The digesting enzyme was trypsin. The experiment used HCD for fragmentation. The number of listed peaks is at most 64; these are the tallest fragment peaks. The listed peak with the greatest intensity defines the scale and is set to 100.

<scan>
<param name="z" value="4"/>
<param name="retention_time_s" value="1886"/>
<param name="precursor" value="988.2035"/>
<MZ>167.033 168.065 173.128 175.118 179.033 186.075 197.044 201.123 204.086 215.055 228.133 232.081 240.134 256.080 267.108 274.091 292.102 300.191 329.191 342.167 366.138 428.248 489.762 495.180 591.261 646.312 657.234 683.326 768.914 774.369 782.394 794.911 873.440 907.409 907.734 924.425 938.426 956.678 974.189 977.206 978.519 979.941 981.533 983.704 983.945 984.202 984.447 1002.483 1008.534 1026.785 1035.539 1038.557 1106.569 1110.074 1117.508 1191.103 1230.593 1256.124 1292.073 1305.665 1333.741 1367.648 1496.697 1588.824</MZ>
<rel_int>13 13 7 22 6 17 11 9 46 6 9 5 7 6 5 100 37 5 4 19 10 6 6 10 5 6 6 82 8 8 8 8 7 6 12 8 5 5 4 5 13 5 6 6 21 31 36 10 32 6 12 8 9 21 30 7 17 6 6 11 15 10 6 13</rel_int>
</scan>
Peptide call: KELNSNHDGADETSEKEQQEAIEHIDEVQNEIDR
Assignment confidence: 90%
Monoisotopic mass: 3948.7846 Da
Mass error: +0.1 ppm
Cleavages seen: 11 of 33
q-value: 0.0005
Stretches of unproven order: K1-D8, G9-D11, E12-I22, N30-D33
Fragment ions:
175.118 y1
240.134 b2-H2O
591.261 b11^2
646.312 y5
774.369 y6
873.440 y7
907.409 b24^3
938.426 b8
983.704 precursor-H2O^4
983.945 precursor-NH3^4
984.202 precursor-NH3^4+i
984.447 precursor-NH3^4+2i
1002.483 y8
1117.508 y9
1230.593 y10
1292.073 b23^2
1367.648 y11
1496.697 y12